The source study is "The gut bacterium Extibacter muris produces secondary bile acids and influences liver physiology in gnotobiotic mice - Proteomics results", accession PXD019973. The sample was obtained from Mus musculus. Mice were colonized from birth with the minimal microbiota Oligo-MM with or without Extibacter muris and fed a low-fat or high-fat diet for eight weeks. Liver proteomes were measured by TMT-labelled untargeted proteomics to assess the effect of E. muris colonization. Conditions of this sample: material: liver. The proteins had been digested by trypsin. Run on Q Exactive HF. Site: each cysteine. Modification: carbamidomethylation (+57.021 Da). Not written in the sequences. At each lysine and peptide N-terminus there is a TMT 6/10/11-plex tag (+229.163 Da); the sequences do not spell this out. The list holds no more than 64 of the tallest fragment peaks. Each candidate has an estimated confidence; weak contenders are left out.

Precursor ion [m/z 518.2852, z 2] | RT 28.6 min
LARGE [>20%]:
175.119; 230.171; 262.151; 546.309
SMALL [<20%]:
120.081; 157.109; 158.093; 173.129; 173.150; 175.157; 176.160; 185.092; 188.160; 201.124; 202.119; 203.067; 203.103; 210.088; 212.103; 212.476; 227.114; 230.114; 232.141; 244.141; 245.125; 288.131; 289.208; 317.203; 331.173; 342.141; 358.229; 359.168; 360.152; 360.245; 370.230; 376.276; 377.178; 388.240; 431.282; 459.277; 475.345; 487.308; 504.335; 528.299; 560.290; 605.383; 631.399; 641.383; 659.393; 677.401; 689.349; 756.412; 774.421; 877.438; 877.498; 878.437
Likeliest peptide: SASALDSR
Probability correct: 75%
Neutral mass: 1034.556 Da
Assignments: {"175.119": "y1", "262.151": "y2", "377.178": "y3", "317.203": "b1", "388.240": "b2", "546.309": "b4", "659.393": "b5", "774.421": "b6", "157.109": "y1-H2O", "158.093": "y1-NH3", "244.141": "y2-H2O", "245.125": "y2-NH3", "359.168": "y3-H2O", "360.152": "y3-NH3", "370.230": "b2-H2O", "528.299": "b4-H2O", "641.383": "b5-H2O", "756.412": "b6-H2O", "289.208": "a1", "360.245": "a2", "631.399": "a5", "203.067": "DS internal", "212.103": "ASA-H2O internal", "230.114": "ASA internal", "230.171": "intact tag"}